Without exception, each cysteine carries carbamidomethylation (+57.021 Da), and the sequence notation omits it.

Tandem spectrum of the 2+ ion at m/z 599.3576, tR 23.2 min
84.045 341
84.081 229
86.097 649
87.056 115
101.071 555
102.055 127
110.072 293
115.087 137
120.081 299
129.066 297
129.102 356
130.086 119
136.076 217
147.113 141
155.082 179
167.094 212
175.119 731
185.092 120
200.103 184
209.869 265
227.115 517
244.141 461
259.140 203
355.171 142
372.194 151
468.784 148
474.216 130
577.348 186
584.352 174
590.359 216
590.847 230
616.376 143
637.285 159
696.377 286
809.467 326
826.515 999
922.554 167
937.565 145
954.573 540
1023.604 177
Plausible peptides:
  SRQPINIITR, probability 0.99
Mods: none
Precursor error: +1.4 ppm
Explained intensity: 65%
Cleavages seen: 7 of 9
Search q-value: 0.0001
Protein match: Putative eukaryotic translation initiation factor 3 subunit 7 (TGGT1_317720, S7UGQ9)
Location: 395-404
Taxon: Toxoplasma gondii
Observed mass: 1196.701 Da
Marked peaks:
84.045 341 imm. Q-NH3
84.081 229 ?
86.097 649 imm. L/I
87.056 115 imm. N
101.071 555 imm. Q
102.055 127 ?
110.072 293 ?
115.087 137 ?
120.081 299 ?
129.066 297 ?
129.102 356 ?
130.086 119 ?
136.076 217 ?
147.113 141 ?
155.082 179 ?
167.094 212 ?
175.119 731 y1
185.092 120 ?
200.103 184 ?
209.869 265 ?
227.115 517 b2-NH3
244.141 461 b2
259.140 203 y2-NH3
355.171 142 b3-NH3
372.194 151 b3
468.784 148 y8-H2O(2+)
474.216 130 ?
577.348 186 ?
584.352 174 ?
590.359 216 precursor-H2O(2+)
590.847 230 precursor-NH3(2+)
616.376 143 y5
637.285 159 ?
696.377 286 b6
809.467 326 b7
826.515 999 y7
922.554 167 b8
937.565 145 y8-NH3
954.573 540 y8
1023.604 177 b9

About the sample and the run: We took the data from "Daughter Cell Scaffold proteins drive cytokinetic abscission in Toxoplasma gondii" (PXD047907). The sample material stems from Toxoplasma gondii GT1. Conditions of this sample: material: tachyzoites. Enzyme: trypsin. Spectrometer: Q Exactive.